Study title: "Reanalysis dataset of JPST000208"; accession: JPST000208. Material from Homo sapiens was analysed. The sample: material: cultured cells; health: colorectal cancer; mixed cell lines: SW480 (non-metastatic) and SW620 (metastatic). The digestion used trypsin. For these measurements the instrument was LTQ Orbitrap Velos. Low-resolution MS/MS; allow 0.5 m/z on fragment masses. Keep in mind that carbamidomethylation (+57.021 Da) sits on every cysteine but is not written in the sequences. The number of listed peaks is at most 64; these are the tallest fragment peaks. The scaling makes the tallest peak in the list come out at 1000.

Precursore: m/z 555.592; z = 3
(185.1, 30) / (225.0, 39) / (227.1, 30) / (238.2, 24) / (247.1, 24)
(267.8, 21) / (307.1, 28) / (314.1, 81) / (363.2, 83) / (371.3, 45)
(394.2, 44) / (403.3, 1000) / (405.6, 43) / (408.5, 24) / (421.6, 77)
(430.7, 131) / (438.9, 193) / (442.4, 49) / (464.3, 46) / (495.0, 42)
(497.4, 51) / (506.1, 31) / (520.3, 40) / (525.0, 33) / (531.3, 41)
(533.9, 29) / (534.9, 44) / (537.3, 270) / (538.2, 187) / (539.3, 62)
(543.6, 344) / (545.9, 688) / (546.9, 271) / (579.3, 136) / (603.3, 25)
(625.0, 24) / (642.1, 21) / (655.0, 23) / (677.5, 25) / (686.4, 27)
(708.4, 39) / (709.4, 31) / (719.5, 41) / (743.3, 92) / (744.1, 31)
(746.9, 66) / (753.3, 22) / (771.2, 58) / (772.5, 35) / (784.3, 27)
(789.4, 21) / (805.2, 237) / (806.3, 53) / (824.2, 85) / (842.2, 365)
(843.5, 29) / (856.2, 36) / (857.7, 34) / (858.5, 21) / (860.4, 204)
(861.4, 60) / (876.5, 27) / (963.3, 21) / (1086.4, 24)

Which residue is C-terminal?
Residue: arginine (R).

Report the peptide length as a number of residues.
15 residues.

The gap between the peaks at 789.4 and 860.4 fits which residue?
The spacing of 71.0 matches alanine (A), whose residue mass is 71.0.

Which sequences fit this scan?
1. EDKSLSEAPEDTSTR | 0.99

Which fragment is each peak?
* 227.1 = b_2-H2O
* 363.2 = y_3
* 403.3 = y_7++
* 430.7 = b_8++
* 438.9 = y_8++
* 464.3 = y_4
* 543.6 = b_10++
* 579.3 = y_5
* 603.3 = y_11++
* 708.4 = y_6
* 789.4 = b_7
* 805.2 = y_7
* 806.3 = y_7 13C
* 860.4 = b_8
* 861.4 = b_8 13C
* 876.5 = y_8
* 1086.4 = b_10

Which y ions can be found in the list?
y3, y4, y5, y6, y7, y8 and y11.

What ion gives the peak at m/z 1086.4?
You are looking at b_10 at m/z 1086.4, which corresponds to the first 10 residues (EDKSLSEAPE), charge 1+.

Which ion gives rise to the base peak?
The signal at m/z 403.3 corresponds to y_7++, namely the last 7 residues (PEDTSTR), charge 2+.